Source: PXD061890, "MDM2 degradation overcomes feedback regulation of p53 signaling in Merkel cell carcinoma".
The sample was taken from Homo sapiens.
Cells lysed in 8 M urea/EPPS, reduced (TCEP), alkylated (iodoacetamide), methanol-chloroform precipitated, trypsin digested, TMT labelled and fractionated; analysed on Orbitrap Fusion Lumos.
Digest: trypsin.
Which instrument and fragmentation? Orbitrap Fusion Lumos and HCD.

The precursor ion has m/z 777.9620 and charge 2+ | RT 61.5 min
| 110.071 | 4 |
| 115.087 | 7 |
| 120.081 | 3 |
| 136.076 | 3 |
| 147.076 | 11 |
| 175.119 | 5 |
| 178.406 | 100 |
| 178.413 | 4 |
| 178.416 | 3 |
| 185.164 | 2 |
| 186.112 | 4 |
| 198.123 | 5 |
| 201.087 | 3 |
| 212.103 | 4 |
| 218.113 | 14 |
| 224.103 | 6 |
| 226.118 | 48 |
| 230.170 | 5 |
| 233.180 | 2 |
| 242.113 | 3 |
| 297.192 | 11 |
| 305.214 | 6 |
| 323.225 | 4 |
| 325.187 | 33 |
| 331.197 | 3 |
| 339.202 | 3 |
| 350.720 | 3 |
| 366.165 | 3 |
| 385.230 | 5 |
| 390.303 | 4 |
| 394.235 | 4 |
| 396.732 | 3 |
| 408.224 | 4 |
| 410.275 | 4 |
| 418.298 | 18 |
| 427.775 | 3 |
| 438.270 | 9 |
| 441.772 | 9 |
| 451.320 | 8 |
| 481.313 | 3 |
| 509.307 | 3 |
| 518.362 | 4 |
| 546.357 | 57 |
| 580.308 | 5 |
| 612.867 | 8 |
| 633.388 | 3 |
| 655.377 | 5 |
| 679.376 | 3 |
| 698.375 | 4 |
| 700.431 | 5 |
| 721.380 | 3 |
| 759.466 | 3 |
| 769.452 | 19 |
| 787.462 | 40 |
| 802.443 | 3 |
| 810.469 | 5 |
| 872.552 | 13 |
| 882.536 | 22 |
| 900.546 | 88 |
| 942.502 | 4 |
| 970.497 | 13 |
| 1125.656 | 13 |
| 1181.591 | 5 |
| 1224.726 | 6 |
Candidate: [TMTpro]-LQPGSLPQVLAQ 0.99
Modified residues: a TMTpro tag on the N-terminus
Chemical formula: C64[13C]7H120N16[15N]2O20
Calculated mass: 1553.9102 Da
Precursor mass error: -0.5 ppm
Bond coverage: 9 of 11
From protein: Nuclear cap-binding protein subunit 1 (NCBP1, Q09161)
Taxon: Homo sapiens
Neutral mass: 1553.909 Da
Peak annotations: 147.08 = y1, 198.12 = internal-QP-CO, 201.09 = y2-NH3, 218.11 = y2, 224.10 = internal-PGS-H2O, 226.12 = internal-QP, 242.11 = internal-PGS, 305.21 = intact tag, 325.19 = internal-PQV, 331.20 = y3, 339.20 = internal-LPQ, 390.30 = a1, 418.30 = b1, 438.27 = internal-LPQV, 509.31 = internal-PQVLA, 518.36 = a2, 546.36 = b2, 580.31 = internal-PGSLPQ, 655.38 = y6, 700.43 = b4, 759.47 = a5, 769.45 = p-NH3^2, 787.46 = b5, 872.55 = a6, 882.54 = b6-H2O, 900.55 = b6, 1125.66 = b8, 1224.73 = b9